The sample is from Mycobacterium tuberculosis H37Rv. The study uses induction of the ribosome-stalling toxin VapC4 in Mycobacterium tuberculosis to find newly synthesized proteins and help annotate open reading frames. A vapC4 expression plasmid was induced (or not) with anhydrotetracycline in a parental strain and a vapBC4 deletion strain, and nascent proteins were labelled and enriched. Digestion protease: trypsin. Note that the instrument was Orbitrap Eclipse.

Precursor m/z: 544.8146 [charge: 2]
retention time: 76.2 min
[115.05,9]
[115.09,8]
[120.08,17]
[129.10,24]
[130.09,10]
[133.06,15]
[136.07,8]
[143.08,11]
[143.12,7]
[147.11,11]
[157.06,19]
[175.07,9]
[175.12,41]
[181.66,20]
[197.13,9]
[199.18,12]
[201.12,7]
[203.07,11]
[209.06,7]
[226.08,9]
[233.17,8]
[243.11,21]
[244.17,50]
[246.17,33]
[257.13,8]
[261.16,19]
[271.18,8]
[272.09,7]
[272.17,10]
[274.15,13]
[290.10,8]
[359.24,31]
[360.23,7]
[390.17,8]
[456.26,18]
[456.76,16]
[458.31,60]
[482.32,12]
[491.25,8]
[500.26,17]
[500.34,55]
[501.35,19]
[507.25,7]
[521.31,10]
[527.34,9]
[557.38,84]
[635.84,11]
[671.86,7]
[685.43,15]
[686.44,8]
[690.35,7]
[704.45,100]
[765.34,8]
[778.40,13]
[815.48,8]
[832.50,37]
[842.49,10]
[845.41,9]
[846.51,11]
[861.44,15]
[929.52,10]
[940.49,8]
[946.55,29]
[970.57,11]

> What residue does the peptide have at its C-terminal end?
Arginine, written R.

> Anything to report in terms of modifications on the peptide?
No.

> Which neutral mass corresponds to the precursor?
1087.615 Da, obtained as 2 × (m/z − 1.00728).

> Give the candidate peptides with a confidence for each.
AANQFVVALR
Estimated confidence: confident

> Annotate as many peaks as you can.
y1 (175.12), y3 (359.24), y4 (458.31), y5 (557.38), y6 (704.45), y7 (832.50), y8 (946.55), b2 (143.08), b3 (257.13), y2-NH3 (271.18), y7-NH3 (815.48), y8-NH3 (929.52), a2 (115.09), NQ internal (243.11), F immonium (120.08)

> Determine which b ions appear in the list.
b2 and b3.

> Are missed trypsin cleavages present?
None present.

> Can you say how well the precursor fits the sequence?
Error in ppm: +0.8 (calculated m/z 544.8142).